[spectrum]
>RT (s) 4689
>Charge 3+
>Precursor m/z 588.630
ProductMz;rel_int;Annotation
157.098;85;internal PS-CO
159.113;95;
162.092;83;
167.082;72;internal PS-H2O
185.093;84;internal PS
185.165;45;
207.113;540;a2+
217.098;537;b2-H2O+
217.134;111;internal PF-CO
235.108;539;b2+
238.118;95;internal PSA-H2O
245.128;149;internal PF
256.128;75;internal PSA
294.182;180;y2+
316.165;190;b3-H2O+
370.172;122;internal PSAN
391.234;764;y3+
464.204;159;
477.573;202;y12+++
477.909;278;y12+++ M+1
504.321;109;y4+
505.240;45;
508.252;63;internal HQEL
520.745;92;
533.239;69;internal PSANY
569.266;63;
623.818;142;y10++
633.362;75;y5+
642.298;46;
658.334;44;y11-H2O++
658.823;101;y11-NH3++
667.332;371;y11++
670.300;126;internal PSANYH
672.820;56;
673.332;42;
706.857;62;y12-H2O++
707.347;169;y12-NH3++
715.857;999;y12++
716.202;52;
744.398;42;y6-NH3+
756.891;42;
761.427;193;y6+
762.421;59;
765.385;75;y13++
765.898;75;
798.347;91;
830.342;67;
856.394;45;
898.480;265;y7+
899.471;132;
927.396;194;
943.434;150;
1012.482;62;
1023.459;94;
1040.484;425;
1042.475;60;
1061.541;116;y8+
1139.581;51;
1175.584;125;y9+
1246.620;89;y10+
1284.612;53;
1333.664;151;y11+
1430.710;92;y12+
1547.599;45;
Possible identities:
1. FSVPSANYHQELPFK (very high)
Mods: none
Formula: C83H118N20O23
Matched intensity: 76%
Backbone bonds with an ion: 12 of 14
Species: Ramazzottius varieornatus
Neutral mass: 1762.868 Da

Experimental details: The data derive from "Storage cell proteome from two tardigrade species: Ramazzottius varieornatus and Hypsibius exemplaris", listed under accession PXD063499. Species listed for the study: Ramazzottius varieornatus and Hypsibius exemplaris. enzyme=trypsin. MS2 spectra: HCD, acquired on Orbitrap Exploris 480.